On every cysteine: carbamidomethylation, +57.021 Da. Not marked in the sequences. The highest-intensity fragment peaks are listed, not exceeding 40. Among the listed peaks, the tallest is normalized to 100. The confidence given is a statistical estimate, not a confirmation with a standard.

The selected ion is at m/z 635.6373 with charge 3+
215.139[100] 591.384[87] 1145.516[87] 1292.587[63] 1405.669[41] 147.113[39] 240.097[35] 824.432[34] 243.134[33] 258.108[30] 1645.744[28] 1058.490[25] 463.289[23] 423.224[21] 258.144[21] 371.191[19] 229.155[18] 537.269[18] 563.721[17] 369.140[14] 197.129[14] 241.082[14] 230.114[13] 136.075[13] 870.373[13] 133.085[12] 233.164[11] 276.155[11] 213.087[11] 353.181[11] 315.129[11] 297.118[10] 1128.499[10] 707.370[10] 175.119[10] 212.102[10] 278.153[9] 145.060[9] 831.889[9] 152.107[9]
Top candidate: not identified
Neutral mass: 1903.890 Da

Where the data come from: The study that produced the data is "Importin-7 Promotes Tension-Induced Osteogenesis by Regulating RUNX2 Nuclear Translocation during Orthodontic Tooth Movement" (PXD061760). In terms of species, the sample is from Rattus norvegicus. Recorded for this sample: material: bone marrow mesenchymal stem cells (lysate); pull-down: anti-IPO7 antibody; extract: immunoprecipitate. enzyme=trypsin. The peptides were measured on Q Exactive. Charge deconvolution was applied to those fragments whose charge was readable.